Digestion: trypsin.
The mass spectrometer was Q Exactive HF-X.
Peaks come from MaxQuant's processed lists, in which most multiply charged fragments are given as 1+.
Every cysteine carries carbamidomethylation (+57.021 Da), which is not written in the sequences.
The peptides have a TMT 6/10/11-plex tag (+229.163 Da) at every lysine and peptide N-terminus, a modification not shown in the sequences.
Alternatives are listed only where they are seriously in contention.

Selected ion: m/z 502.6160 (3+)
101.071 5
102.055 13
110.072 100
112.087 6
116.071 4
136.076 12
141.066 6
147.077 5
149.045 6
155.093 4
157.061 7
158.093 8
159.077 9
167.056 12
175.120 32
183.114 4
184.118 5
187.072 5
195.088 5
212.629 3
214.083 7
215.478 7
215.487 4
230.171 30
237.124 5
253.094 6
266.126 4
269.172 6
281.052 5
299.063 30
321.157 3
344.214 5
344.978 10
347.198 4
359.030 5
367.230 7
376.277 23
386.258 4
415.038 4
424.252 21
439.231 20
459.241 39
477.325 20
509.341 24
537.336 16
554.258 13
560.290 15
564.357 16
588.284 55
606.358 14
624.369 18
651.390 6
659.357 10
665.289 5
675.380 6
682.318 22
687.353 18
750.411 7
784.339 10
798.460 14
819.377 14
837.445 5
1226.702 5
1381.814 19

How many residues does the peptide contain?
11 residues in total.

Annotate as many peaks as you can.
Imm-H 110.072
b1^2+ 184.118
b2^2+ 212.629
whole tag 230.171
b3^2+ 269.172
b5-18^2+ 347.198
b1 367.230
y1 376.277
b2 424.252
y2 477.325
a3 509.341
b3 537.336
y3 564.357
b4-18 606.358
b4 624.369
y4 651.390
b6-18 750.411
b7-18 837.445

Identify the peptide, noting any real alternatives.
HGLSSGSSSTK (confidence 0.99)